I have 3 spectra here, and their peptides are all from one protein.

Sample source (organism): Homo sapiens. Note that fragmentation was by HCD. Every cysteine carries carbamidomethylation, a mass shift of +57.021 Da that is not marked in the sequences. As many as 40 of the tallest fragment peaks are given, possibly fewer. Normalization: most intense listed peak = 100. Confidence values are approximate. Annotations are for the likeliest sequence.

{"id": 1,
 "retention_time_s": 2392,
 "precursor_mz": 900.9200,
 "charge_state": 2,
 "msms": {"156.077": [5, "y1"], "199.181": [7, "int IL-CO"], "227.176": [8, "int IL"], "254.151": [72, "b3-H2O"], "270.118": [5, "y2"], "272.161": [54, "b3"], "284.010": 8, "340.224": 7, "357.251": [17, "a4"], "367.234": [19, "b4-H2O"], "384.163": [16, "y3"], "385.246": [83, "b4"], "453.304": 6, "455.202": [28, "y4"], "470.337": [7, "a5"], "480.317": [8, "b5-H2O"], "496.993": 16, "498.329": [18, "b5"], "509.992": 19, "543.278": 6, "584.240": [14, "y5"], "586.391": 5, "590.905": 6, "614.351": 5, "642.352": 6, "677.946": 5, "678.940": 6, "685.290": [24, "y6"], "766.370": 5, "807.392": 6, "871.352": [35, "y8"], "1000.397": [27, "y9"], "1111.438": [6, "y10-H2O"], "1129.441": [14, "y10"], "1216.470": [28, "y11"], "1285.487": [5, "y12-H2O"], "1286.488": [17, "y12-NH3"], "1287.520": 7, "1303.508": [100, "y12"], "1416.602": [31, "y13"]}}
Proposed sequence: GTILISSEEGETEANNH, high, 99%

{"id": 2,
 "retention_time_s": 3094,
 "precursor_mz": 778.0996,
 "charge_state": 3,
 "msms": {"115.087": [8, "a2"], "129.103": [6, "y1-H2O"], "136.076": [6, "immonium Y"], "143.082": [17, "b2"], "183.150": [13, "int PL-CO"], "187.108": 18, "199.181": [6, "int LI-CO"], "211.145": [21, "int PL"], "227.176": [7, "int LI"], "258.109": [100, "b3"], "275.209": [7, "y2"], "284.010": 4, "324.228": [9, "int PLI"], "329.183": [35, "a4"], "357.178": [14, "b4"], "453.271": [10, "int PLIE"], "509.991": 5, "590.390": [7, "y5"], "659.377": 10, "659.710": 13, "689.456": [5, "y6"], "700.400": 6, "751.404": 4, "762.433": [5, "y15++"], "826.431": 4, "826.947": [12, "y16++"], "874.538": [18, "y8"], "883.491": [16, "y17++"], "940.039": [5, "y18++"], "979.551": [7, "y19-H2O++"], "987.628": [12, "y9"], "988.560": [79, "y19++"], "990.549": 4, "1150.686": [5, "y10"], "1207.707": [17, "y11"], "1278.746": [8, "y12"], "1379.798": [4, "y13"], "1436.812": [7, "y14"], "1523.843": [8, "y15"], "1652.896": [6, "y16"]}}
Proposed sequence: AADVPLIESGTAGYLGQVTTIKK, high, 99%

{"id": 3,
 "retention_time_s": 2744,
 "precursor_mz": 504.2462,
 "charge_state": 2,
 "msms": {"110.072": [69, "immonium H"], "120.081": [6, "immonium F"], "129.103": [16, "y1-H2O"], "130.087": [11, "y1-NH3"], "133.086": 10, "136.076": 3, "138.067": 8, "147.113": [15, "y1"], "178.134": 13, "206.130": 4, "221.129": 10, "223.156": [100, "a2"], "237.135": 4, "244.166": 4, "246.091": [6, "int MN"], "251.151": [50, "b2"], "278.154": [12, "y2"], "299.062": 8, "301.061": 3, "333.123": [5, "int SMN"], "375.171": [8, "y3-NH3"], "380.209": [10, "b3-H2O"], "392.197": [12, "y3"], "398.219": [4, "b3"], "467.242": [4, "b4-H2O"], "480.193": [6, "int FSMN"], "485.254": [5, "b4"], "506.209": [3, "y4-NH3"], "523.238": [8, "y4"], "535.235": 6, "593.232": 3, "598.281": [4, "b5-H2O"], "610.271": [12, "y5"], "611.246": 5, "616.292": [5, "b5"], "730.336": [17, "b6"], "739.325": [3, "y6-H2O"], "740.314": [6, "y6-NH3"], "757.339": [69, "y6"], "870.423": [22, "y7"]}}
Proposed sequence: HIFSMNMK, high, 99%

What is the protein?
SUMO-activating enzyme subunit 2 (UBA2, Q9UBT2).

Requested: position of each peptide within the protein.
AADVPLIESGTAGYLGQVTTIKK (131-153), HIFSMNMK (364-371), GTILISSEEGETEANNH (487-503).

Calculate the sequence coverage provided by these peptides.
Coverage by residue: 48 of 640 (8%).